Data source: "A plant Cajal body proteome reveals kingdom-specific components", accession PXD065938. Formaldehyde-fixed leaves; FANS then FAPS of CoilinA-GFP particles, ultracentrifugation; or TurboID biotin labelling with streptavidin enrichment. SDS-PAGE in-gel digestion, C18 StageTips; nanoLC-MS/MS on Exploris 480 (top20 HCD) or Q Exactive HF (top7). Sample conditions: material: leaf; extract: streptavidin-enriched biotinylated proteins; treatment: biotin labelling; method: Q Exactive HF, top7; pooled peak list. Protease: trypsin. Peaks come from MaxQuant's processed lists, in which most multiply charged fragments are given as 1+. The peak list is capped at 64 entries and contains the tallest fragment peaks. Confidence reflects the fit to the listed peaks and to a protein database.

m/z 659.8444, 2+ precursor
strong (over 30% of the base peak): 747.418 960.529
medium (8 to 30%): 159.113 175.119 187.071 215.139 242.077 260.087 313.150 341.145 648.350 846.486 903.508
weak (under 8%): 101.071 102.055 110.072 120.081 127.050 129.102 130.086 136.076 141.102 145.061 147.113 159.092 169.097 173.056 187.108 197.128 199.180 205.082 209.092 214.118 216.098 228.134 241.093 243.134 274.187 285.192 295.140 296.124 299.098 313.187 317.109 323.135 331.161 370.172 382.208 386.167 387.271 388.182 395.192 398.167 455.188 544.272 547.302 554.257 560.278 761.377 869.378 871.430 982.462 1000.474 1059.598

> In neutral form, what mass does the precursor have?
The value is 1317.674 Da, the product of (m/z − 1.00728) and 2.

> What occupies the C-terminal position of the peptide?
Arginine, i.e. R.

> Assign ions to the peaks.
960.529 y9, 747.418 y6, 903.508 y8, 648.350 y5, 260.087 b3, 242.077 b3-H2O, 159.113 internal SV-CO, 846.486 y7, 175.119 y1, 341.145 b4-H2O, 547.302 y4, 1059.598 y10, 214.118 internal VGG, 187.108 internal SV, 173.056 b2, 169.097 internal SV-H2O, 313.187 internal VGGV, 554.257 b7-H2O, 274.187 y2, 145.061 a2, 398.167 b5-H2O, 455.188 b6-H2O, 387.271 y3

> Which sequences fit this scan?
GDSVGGVVTC(+57.02)IVR
Estimated confidence: 0.99